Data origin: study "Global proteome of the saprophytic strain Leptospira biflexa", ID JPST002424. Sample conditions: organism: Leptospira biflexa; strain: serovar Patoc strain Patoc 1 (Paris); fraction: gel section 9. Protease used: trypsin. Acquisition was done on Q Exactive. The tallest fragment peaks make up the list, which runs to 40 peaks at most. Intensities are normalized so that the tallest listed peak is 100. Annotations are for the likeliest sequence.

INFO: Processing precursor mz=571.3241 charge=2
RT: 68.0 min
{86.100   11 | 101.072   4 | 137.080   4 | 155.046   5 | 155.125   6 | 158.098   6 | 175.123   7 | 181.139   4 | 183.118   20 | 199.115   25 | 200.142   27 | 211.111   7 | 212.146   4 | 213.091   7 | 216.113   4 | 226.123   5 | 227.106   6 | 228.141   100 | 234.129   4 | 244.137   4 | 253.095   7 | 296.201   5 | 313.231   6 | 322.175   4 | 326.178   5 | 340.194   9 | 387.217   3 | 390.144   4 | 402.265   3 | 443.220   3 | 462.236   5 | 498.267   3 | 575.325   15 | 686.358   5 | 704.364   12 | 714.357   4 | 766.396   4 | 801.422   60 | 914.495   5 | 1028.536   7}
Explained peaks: y1 175.123; y4 462.236; y5 575.325; y6 704.364; y7 801.422; y8 914.495; y9 1028.536; b2 228.141; y1-NH3 158.098; y6-H2O 686.358; b2-NH3 211.111; a1 86.100; a2 200.142; a3 313.231; PE internal 227.106; IPE-H2O internal 322.175; IPE internal 340.194; PELTG internal 498.267
Proposed sequence: INIPELTGER (prob. 0.99)
Molecular formula: C49H84N14O17
Calculated monoisotopic mass: 1140.6139 Da
Precursor mass error: +17.3 ppm
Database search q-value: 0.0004
Observed mass: 1140.634 Da
Order not fixed by the main ion series: T7-E9